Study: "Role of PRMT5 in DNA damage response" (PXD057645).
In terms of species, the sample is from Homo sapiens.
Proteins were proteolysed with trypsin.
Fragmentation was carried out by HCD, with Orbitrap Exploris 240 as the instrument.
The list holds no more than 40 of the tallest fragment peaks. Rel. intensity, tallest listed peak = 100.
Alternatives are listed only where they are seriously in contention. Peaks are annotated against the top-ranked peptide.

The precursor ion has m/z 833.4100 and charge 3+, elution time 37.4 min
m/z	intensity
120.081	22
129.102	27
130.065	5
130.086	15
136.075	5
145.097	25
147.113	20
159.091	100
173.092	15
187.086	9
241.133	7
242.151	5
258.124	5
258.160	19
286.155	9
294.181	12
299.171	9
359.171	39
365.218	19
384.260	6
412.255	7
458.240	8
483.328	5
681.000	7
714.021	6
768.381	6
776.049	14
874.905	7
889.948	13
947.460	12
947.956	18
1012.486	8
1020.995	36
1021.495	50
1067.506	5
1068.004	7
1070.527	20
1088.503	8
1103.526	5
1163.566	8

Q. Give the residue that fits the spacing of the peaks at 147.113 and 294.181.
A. Gap: 147.068 | Match: phenylalanine (F) | Residue mass: 147.068

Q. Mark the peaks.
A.
- y1, 147.113
- y2, 294.181
- y3, 365.218
- y10, 1088.503
- y13^2, 768.381
- y15^2, 889.948
- y16^2, 947.460
- y17^2, 1020.995
- y18^2, 1070.527
- y18^3, 714.021
- y19^2, 1163.566
- y19^3, 776.049
- b2, 173.092
- b3, 359.171
- b4, 458.240
- b18^2, 1067.506
- y1-18, 129.102
- y1-17, 130.086
- y17-17^2, 1012.486
- a2, 145.097
- int(AW), 258.124
- int(WV-28), 258.160
- int(WV), 286.155
- immonium F, 120.081
- immonium Y, 136.075
- immonium W, 159.091
- y16^2 iso1, 947.956
- y17^2 iso1, 1021.495
- b18^2 iso1, 1068.004

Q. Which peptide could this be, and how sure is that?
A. TAWVFDDKYKRPGYGAYDAFK (high, 99%)